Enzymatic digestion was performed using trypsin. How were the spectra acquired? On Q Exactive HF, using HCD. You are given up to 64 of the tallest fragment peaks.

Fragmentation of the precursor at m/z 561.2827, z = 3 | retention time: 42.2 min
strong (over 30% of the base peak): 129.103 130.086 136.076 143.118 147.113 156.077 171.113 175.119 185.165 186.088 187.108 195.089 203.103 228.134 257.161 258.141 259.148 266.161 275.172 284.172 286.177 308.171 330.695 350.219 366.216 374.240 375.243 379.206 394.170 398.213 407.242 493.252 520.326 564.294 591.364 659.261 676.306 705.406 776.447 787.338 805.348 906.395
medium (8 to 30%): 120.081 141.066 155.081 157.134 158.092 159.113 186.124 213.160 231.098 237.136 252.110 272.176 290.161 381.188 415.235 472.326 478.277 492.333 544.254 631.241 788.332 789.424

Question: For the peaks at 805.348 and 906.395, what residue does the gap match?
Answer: Gap of 101.047 observed, consistent with residue mass 101.048 for threonine (T).

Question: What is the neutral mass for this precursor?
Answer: The neutral mass is 1680.826 Da, from (m/z − 1.00728) × 3.

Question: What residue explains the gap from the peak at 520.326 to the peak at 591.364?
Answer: For a gap of 71.038, the match is alanine (A), with residue mass 71.037.

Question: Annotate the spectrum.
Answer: 147.11 = y1 +K, 284.17 = y2 +H, 398.21 = y3 +N, 676.31 = y5 +DY, 805.35 = y6 +E, 906.40 = y7 +T, 213.16 = b2 +IV, 350.22 = b3 +H, 407.24 = b4 +G, 520.33 = b5 +L, 591.36 = b6 +A, 705.41 = b7 +N, 776.45 = b8 +A, 129.10 = y1-H2O, 130.09 = y1-NH3, 266.16 = y2-H2O, 381.19 = y3-NH3, 544.25 = y4-NH3, 787.34 = y6-H2O, 394.17 = y6-H2O^2, 185.17 = a2, 492.33 = a5, 143.12 = internal GL-CO, 158.09 = internal AN-CO, 171.11 = internal GL, 186.09 = internal AN, 195.09 = internal HG, 203.10 = internal TE-CO, 231.10 = internal TE, 237.14 = internal VH, 252.11 = internal NH, 308.17 = internal HGL, 379.21 = internal HGLA, 136.08 = immonium Y

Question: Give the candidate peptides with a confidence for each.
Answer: IVHGLANATEDYNHK
Conf.: firm, 99%

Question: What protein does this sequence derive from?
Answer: Phosphotransferase (hxk-2, Q9XU15, Caenorhabditis elegans), residues 268 to 282.

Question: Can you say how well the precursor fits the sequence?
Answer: Computed m/z 561.2813, giving +2.5 ppm error.